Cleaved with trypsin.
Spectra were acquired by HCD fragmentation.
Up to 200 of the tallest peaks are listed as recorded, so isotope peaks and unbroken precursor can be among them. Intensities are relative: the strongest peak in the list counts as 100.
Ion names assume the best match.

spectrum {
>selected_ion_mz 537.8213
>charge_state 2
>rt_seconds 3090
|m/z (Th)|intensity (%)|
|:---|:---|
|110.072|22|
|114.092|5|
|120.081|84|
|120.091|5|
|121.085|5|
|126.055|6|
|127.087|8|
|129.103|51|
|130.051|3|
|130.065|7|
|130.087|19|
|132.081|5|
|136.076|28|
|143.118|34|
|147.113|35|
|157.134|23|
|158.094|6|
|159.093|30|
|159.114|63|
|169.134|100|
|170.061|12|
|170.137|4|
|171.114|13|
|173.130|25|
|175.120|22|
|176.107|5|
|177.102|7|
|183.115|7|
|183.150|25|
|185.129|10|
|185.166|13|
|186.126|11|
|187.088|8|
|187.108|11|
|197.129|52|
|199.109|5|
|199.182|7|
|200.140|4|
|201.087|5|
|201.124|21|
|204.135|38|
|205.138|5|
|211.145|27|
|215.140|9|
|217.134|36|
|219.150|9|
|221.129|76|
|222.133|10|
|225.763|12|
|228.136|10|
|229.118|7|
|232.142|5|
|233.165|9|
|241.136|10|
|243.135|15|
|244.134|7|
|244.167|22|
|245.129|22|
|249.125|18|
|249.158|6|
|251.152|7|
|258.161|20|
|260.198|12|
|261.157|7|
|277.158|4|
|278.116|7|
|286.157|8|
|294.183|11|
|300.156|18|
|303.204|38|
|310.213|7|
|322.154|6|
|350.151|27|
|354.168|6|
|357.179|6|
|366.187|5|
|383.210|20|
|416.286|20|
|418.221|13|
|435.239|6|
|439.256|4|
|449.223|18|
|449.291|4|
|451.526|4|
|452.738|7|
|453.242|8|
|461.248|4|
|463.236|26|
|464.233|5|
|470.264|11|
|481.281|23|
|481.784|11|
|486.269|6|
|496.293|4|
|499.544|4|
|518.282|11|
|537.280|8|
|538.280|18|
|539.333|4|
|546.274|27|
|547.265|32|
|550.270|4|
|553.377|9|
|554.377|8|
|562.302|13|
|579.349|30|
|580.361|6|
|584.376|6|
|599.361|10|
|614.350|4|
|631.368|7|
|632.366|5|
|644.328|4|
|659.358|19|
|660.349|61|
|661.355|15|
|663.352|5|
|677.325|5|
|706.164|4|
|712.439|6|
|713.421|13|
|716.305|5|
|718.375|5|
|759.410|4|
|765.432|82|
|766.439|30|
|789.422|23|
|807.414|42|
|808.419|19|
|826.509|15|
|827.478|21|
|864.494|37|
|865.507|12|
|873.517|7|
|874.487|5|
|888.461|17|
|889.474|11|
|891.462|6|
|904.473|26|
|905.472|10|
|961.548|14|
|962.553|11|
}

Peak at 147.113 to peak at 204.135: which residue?
The gap is 57.022, which matches glycine (G), residue mass 57.021.

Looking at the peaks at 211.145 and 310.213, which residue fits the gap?
With a residue mass of 99.068, valine (V) matches the gap of 99.068.

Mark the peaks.
y1-18 = 129.103; y1-17 = 130.087; immonium Y = 136.076; y1 = 147.113; immonium W = 159.093; a2 = 183.150; y2-18 = 186.126; y2-17 = 187.108; y2 = 204.135; y2 13C = 205.138; b2 = 211.145; y3 = 303.204; b3 = 310.213; internal-PVW = 383.210; y4 = 416.286; internal-VWY = 449.223; internal-WYI = 463.236; y8^2+ = 481.281; y8^2+ 13C = 481.784; b4 = 496.293; internal-PVWY = 546.274; internal-VWYI = 562.302; y5 = 579.349; b5 = 659.358; y6 = 765.432; y6 13C = 766.439; y7 = 864.494; y8 = 961.548; y8 13C = 962.553

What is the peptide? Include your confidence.
IPVWYIVGK
P(correct): 0.99
Alternative assignments: n/a

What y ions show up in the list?
y1, y2, y3, y4, y5, y6, y7 and y8.